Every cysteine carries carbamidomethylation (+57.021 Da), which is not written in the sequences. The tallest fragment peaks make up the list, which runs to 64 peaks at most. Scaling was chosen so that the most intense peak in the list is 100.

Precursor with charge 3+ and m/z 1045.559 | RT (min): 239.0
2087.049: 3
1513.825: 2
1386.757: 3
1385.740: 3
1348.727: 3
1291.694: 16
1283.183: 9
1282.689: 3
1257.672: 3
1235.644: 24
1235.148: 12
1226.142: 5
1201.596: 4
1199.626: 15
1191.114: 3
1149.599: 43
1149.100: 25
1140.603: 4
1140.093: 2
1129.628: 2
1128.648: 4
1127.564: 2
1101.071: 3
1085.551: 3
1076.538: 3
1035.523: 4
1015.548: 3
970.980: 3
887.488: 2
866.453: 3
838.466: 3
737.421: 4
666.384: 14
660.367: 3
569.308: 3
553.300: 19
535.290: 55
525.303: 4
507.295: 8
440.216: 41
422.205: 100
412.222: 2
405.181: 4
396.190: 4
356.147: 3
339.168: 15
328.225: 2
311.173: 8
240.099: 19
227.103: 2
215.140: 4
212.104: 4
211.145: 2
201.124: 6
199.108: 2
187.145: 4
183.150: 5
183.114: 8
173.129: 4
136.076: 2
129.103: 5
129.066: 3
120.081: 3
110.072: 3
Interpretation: (pyro)-QQVTILATPLPEESMKQELQNLRDEIK
Assignment confidence: 99%
Modified residues: cyclisation to pyroglutamate on the N-terminus | Calculated monoisotopic mass: 3133.6329 Da | Bonds covered: 16 of 26 | From protein: Syntaxin-4 (STX4, Q12846) | Residues: 65-91 | Precursor neutral mass: 3133.655 Da
Assignments: 129.103 y1-18, 173.129 internal-VT-28, 183.114 internal-VT-18, 183.150 internal-PL-28, 187.145 internal-TI-28, 199.108 internal-TP, 201.124 internal-VT, 211.145 internal-PL, 212.104 a2, 215.140 internal-TI, 227.103 internal-PE, 240.099 b2, 311.173 a3, 328.225 internal-TIL, 339.168 b3, 356.147 internal-PEE, 412.222 a4, 422.205 b4-18, 440.216 b4, 525.303 a5, 535.290 b5-18, 553.300 b5, 660.367 y5, 666.384 b6, 737.421 b7, 838.466 b8, 866.453 y14(2+), 887.488 y7, 1015.548 y8, 1035.523 y17-17(2+), 1128.648 y9, 1140.093 y19-18(2+), 1140.603 y19-17(2+), 1149.100 y19(2+), 1149.599 y19(2+) 13C, 1191.114 y20-17(2+), 1199.626 y20(2+), 1226.142 y21-18(2+), 1235.148 y21(2+), 1235.644 y21(2+) 13C, 1257.672 y10, 1282.689 y22-18(2+), 1283.183 y22-17(2+), 1291.694 y22(2+), 1385.740 y11, 1513.825 y12, 2087.049 y17

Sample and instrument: Species sampled: Homo sapiens. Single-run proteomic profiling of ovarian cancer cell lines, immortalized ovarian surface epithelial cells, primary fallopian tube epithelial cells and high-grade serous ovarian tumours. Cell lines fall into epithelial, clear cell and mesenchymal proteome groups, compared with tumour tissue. Conditions of this sample: material: cell line; strain: IOSE397. Proteins were cut into peptides with trypsin. Fragmentation type: HCD.